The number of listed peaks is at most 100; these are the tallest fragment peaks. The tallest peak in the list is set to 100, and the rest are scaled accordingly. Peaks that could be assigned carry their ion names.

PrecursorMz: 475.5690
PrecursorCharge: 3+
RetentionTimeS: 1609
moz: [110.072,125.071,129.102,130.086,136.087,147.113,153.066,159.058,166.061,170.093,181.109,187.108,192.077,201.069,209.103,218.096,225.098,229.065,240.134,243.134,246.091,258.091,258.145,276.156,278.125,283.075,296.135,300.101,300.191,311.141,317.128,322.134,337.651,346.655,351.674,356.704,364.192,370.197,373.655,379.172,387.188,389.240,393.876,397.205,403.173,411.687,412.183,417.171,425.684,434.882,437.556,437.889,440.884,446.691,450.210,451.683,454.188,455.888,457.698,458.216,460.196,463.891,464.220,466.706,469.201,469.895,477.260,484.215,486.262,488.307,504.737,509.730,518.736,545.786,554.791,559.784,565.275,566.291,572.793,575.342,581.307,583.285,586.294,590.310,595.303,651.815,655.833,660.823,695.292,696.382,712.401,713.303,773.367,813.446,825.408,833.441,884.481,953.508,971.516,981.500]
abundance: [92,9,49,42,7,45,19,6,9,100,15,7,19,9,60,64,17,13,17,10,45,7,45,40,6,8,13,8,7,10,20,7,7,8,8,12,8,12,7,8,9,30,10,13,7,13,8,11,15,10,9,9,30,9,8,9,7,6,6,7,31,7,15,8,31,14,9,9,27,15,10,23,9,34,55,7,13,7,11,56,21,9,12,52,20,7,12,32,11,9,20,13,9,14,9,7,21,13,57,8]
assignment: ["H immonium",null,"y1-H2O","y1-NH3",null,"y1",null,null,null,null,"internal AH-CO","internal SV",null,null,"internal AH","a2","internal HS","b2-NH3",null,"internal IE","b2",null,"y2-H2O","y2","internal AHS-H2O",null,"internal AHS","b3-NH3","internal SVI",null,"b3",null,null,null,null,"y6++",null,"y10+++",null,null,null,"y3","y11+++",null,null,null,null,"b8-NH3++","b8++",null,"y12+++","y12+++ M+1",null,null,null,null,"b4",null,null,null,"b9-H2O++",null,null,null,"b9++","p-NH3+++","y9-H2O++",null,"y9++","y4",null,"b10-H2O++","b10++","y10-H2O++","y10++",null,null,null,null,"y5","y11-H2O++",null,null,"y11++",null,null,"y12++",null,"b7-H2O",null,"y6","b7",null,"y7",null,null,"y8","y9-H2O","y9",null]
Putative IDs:
  NMAHSATHSVIEK (almost certain)
PTMs: none | Theoretical neutral mass: 1423.6878 Da | Precursor mass error: -1.8 ppm | Explained intensity: 67% | Bond coverage: 12 of 12 | Protein: Putative nuclease HARBI1 (HARBI1, Q96MB7) | Protein positions: 250-262 | Taxon: Homo sapiens | Measured neutral mass: 1423.685 Da

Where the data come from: Sample: Homo sapiens. Ion dissociation was performed by HCD.